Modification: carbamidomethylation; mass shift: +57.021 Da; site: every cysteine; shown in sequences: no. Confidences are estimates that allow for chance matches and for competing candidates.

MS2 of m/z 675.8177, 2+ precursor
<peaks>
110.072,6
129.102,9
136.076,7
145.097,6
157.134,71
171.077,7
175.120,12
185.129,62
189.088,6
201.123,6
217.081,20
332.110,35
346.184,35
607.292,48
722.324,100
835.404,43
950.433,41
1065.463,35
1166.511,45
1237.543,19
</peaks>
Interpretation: LATDDIDNFGNR (near certain, 99%)
Formula: C56H87N17O22; Share of listed intensity explained: 93%; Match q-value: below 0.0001
Explained peaks: 175.12 y1; 346.18 y3; 607.29 y5; 722.32 y6; 835.40 y7; 950.43 y8; 1065.46 y9; 1166.51 y10; 1237.54 y11; 185.13 b2; 157.13 a2; 189.09 internal-TD-CO; 217.08 internal-TD; 332.11 internal-TDD

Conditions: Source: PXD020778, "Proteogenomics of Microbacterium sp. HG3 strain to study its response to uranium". Source species: Microbacterium sp. Sample details: strain: HG3. Protease: trypsin. The instrument was Q Exactive HF.